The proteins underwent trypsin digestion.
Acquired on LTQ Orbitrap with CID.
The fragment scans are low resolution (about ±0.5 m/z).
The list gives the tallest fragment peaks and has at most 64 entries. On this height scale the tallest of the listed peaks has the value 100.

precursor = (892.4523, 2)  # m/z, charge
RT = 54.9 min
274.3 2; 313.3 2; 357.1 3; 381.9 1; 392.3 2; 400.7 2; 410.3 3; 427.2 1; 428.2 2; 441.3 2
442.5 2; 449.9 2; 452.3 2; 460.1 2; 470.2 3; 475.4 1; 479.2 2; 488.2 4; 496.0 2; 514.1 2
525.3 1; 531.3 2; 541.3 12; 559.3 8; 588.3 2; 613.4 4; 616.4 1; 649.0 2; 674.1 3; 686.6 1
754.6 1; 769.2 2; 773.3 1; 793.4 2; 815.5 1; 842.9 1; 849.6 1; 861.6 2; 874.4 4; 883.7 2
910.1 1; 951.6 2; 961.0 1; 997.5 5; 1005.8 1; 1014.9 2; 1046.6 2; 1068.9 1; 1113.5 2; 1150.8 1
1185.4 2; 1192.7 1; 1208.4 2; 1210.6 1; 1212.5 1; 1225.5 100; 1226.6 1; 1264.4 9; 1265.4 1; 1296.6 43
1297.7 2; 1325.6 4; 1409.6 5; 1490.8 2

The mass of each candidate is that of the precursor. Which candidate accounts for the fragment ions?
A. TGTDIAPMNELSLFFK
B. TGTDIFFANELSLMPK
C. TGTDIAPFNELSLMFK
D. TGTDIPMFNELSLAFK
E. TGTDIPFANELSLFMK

It is A, TGTDIAPMNELSLFFK.

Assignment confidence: secure
Identified fragments:
- y8, 997.5
- y10, 1225.5
- y10(2+), 613.4
- y11, 1296.6
- y12, 1409.6
- b5, 488.2
- b6, 559.3
- y10-17, 1208.4
- b4-18, 357.1
- b5-18, 470.2
- b6-18, 541.3
- b13-18, 1325.6
- a6, 531.3
- y10 M+1, 1226.6
- y11 M+1, 1297.7